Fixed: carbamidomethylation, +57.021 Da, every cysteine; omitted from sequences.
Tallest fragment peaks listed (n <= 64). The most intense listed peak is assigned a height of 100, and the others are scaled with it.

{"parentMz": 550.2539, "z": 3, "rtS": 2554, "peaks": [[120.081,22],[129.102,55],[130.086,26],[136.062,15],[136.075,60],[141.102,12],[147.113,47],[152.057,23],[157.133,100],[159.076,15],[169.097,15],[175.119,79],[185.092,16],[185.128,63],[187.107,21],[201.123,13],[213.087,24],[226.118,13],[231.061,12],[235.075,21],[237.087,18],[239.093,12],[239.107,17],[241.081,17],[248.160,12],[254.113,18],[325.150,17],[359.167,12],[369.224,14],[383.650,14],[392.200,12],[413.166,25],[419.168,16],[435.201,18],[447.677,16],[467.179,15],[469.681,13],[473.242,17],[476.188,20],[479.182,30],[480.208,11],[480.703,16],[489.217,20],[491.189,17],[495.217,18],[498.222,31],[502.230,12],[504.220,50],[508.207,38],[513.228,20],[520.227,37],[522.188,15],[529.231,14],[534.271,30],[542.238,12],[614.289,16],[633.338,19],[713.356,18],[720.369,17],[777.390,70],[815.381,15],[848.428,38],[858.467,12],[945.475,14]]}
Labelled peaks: a2 (157.133) | b2 (185.128) | y1-H2O (129.102) | y1 (147.113) | y1-NH3 (130.086) | y6 (713.356) | y5 (614.289) | y2 (248.160)
Proposed sequence: LAIDDSSSM(+15.99)VDNHTK
Confidence: leaning
Could also be: none in contention

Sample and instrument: The sample was taken from Homo sapiens. The study asks how acute myeloid leukemia cells become resistant to venetoclax and gilteritinib, with RAS pathway stimulation as the suspected cause. Kinome profiling by multiplexed kinase inhibitor bead enrichment compared MOLM-14 cells with wild type or G12C-mutant NRAS, either treatment-naive or venetoclax resistant. Experimental condition: strain: MOLM-14; material: cells; genotype: NRAS G12C; extract: multiplexed kinase inhibitor bead enrichment. Protease for the digest: trypsin. MS2 spectra: HCD, acquired on Q Exactive HF.